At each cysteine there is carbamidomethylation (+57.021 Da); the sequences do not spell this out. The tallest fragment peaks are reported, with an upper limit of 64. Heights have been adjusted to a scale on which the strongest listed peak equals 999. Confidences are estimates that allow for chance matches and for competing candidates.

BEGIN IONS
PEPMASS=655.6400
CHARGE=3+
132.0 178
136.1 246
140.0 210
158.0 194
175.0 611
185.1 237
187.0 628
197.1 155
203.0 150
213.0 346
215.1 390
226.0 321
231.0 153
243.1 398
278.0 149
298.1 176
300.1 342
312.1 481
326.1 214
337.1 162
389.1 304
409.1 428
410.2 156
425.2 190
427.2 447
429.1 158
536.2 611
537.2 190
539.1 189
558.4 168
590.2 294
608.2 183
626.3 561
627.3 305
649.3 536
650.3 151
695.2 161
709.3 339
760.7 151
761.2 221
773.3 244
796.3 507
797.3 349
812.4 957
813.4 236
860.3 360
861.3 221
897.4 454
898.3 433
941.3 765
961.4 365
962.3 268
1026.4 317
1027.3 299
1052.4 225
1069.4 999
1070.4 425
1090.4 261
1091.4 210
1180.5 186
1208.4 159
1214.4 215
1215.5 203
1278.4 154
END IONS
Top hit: ETLTLEGMETSM(+15.99)SNLHR, probability 99%
Formula: C79H133N23O31S2 | Calculated mass: 1963.8979 Da | Bonds covered: 12 of 16 | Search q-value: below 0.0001 | Stretches of unproven order: E1-T2, L3-T4, L5-E6, G7-M8
Marked peaks: {"158.0": "y1-NH3", "175.0": "y1", "203.0": "a2", "213.0": "b2-H2O or y3²⁺", "231.0": "b2", "312.1": "y2", "326.1": "b3-H2O", "425.2": "y3", "427.2": "b4-H2O or y11³⁺", "539.1": "y4", "608.2": "y5-H2O", "626.3": "y5", "627.3": "y5 13C", "761.2": "y13²⁺", "773.3": "y6", "860.3": "y7", "861.3": "y7 13C", "961.4": "y8", "962.3": "y8 13C", "1090.4": "y9", "1091.4": "y9 13C", "1278.4": "y11"}

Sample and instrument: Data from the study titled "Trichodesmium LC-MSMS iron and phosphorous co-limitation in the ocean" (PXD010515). The sample is from Trichodesmium erythraeum IMS101. Conditions of this sample: strain: IMS101. Proteolysis was carried out with trypsin. Measurements were performed with Orbitrap Fusion as the instrument. Low-resolution MS/MS; allow 0.5 m/z on fragment masses.